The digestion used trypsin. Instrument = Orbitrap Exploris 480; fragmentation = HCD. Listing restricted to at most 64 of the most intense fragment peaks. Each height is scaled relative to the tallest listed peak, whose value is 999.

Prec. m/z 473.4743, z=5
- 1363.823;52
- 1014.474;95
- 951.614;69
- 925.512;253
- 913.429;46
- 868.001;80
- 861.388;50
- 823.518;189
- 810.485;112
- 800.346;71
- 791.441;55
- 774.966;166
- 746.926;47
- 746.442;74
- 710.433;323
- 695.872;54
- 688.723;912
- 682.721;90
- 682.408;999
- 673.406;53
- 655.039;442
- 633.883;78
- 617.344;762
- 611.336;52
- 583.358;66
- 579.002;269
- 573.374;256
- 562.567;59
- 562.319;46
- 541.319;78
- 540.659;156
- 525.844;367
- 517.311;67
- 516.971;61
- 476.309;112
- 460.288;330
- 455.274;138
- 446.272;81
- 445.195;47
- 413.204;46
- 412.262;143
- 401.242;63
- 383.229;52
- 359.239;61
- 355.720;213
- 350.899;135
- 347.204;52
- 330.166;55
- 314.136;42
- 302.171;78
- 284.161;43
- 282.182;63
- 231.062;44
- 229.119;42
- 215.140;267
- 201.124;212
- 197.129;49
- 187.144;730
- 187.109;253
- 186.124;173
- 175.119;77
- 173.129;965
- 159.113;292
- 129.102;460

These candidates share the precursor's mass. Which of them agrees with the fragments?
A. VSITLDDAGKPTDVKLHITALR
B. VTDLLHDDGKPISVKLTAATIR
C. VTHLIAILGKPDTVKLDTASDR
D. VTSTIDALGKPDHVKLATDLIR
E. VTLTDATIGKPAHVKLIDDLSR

A fits best. Matching the b and y ions to the spectrum gives 27 for A, 4 for B, 2 for C, 4 for D and 4 for E.

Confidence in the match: firm
Assigned peaks:
m/z 159.113: a2
m/z 173.129: SI-CO internal
m/z 175.119: y1
m/z 186.124: GK internal
m/z 187.109: b2
m/z 187.144: IT-CO internal
m/z 197.129: IT-H2O internal
m/z 201.124: SI internal
m/z 215.140: IT internal
m/z 229.119: LD internal
m/z 231.062: DD internal
m/z 282.182: b3-H2O
m/z 284.161: SIT-H2O internal
m/z 302.171: SIT internal
m/z 314.136: PTD internal
m/z 330.166: TLD internal
m/z 347.204: y6-NH3^2
m/z 350.899: y9^3
m/z 355.720: y6^2
m/z 359.239: y3
m/z 383.229: b4-H2O
m/z 401.242: b4
m/z 412.262: y7^2
m/z 413.204: PTDV internal
m/z 445.195: TLDD internal
m/z 455.274: y12^3
m/z 460.288: y4
m/z 476.309: y8^2
m/z 525.844: y9^2
m/z 540.659: y15^3
m/z 573.374: y5
m/z 579.002: y16^3
m/z 583.358: y10^2
m/z 611.336: b6-H2O
m/z 617.344: y17^3
m/z 633.883: y11^2
m/z 655.039: y18^3
m/z 673.406: y12-H2O^2
m/z 682.408: y12^2
m/z 688.723: y19^3
m/z 710.433: y6
m/z 774.966: y14^2
m/z 810.485: y15^2
m/z 823.518: y7
m/z 868.001: y16^2
m/z 925.512: y17^2
m/z 951.614: y8